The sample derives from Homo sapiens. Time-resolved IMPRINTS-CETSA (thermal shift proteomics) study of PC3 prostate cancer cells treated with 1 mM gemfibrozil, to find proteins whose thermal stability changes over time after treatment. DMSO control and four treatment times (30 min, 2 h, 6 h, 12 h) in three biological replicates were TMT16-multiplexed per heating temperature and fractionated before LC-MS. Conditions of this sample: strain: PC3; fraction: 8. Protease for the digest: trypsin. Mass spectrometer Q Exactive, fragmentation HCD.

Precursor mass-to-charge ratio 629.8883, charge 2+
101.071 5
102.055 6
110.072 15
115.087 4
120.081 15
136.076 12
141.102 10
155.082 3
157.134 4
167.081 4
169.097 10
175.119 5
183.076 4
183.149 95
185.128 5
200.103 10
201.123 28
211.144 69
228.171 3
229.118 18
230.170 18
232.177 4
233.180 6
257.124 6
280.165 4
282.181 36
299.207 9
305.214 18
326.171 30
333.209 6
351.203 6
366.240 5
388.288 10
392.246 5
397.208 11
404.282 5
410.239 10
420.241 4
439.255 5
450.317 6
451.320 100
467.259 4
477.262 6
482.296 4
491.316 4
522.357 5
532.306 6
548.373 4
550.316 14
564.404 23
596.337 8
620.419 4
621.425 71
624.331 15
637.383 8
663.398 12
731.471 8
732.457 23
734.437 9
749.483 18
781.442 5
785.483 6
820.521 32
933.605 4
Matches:
1. DLPLAQGIK(+304.21), 99%
Theoretical neutral mass: 1257.7617 Da
Precursor error: +0.3 ppm
Explained intensity: 48%
Cleavages seen: 7 of 8
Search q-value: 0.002
Protein match: Alpha-aminoadipic semialdehyde dehydrogenase (ALDH7A1, P49419)
Residues: 529-537
Organism: Homo sapiens
Order taken from the database: D1-L2
Peaks accounted for:
101.071 5 immonium Q
102.055 6 unassigned
110.072 15 unassigned
115.087 4 unassigned
120.081 15 unassigned
136.076 12 unassigned
141.102 10 unassigned
155.082 3 unassigned
157.134 4 unassigned
167.081 4 unassigned
169.097 10 unassigned
175.119 5 unassigned
183.076 4 unassigned
183.149 95 unassigned
185.128 5 unassigned
200.103 10 unassigned
201.123 28 a(2)+
211.144 69 unassigned
228.171 3 unassigned
229.118 18 b(2)+
230.170 18 unassigned
232.177 4 unassigned
233.180 6 unassigned
257.124 6 int. AQG
280.165 4 unassigned
282.181 36 int. PLA
299.207 9 unassigned
305.214 18 intact tag
326.171 30 b(3)+
333.209 6 unassigned
351.203 6 unassigned
366.240 5 unassigned
388.288 10 unassigned
392.246 5 unassigned
397.208 11 unassigned
404.282 5 unassigned
410.239 10 int. PLAQ
420.241 4 unassigned
439.255 5 b(4)+
450.317 6 unassigned
451.320 100 y(1)+
467.259 4 int. PLAQG
477.262 6 unassigned
482.296 4 unassigned
491.316 4 unassigned
522.357 5 unassigned
532.306 6 unassigned
548.373 4 unassigned
550.316 14 unassigned
564.404 23 y(2)+
596.337 8 unassigned
620.419 4 unassigned
621.425 71 y(3)+
624.331 15 unassigned
637.383 8 unassigned
663.398 12 unassigned
731.471 8 y(4)-H2O+
732.457 23 y(4)-NH3+
734.437 9 unassigned
749.483 18 y(4)+
781.442 5 unassigned
785.483 6 unassigned
820.521 32 y(5)+
933.605 4 y(6)+